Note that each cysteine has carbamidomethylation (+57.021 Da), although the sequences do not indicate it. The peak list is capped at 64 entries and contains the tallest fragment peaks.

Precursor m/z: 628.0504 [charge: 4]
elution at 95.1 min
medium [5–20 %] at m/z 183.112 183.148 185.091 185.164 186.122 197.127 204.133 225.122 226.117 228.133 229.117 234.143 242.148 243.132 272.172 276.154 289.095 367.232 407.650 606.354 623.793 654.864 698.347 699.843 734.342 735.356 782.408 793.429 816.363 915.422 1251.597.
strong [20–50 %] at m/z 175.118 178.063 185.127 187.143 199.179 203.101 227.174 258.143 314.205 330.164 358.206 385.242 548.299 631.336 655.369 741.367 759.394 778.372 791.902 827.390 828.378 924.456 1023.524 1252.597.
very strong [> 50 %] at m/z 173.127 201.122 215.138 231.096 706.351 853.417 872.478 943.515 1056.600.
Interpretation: CQEMGAHLAILSNKEEHDAVEK 90%
PTMs: only the fixed ones
Error: -0.5 ppm
Backbone bonds with an ion: 7 of 21
Residues the ladder does not order: C1-Q2, E3-H7, A9-I10, L11-E15, H17-V20, E21-K22
Fragment ions:
y(2)-H2O+: 258.143
y(14)++: 791.902
y(7)+: 827.390
b(2)+: 289.095
b(7)++: 407.650
y(12)++: 699.843
y(6)+: 698.347
y(2)+: 276.154
prec-NH3++++: 623.793

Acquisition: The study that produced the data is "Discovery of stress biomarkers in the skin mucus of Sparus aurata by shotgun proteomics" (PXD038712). Source species: Sparus aurata. Digestion: trypsin. Recorded on Q Exactive.